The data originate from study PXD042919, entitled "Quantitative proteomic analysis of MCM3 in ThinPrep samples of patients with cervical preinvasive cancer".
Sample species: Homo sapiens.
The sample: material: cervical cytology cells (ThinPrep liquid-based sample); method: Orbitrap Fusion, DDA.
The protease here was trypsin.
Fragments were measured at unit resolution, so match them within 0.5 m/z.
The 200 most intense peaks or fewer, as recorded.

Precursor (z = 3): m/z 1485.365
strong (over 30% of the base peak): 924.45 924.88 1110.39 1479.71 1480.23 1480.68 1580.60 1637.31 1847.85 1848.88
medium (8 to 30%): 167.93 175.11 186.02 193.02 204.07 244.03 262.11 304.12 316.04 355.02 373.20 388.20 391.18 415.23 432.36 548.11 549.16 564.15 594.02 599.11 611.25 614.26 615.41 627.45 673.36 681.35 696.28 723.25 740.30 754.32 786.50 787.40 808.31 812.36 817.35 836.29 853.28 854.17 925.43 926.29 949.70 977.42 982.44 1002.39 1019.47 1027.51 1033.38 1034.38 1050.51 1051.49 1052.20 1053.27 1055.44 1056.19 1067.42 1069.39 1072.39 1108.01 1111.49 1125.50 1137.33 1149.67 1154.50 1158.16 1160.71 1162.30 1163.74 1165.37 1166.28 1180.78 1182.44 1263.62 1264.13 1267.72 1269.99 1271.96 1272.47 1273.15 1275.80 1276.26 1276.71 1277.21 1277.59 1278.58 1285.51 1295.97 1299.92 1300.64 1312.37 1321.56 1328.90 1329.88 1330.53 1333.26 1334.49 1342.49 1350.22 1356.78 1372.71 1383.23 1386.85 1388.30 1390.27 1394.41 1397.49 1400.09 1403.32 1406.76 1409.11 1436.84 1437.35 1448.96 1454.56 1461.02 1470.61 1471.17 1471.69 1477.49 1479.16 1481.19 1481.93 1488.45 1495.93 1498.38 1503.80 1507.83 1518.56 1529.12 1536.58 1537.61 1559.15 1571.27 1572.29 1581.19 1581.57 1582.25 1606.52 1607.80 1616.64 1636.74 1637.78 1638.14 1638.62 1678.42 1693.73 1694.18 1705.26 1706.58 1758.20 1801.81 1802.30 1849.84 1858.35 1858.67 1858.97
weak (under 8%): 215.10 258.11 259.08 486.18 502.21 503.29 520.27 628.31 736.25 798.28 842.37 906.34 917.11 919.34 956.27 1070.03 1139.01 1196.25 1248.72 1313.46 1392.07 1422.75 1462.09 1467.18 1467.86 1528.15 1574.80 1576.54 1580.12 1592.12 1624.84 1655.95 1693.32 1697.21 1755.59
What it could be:
1. GYFNEELSEILSDPSDDTKGFFDPNTEENLTYLQLKER (prob. 0.99)
Theoretical neutral mass: 4453.0762 Da
Bond coverage: 19 of 37
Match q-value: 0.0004
Species: Homo sapiens
Neutral mass: 4453.073 Da
Residues the ladder does not order: G1-E5, S12-D16, T18-D23, P24-E27, E28-N29, Q34-L35
Peak assignments: 175.11 [y1], 304.12 [y2], 432.36 [y3], 673.36 [y5], 786.50 [y6], 949.70 [y7], 1050.51 [y8], 1163.74 [y9], 1406.76 [y11], 1847.85 [y15], 924.45 [y15^2+], 1272.47 [y21^2+], 1329.88 [y22^2+], 1580.60 [y27^2+], 1693.32 [y29^2+], 1758.20 [y30^2+], 611.25 [b5], 740.30 [b6], 853.28 [b7], 1069.39 [b9], 1182.44 [b10], 193.02 [a2], 1636.74 [y13 or y28^2+], 1848.88 [y15 13C]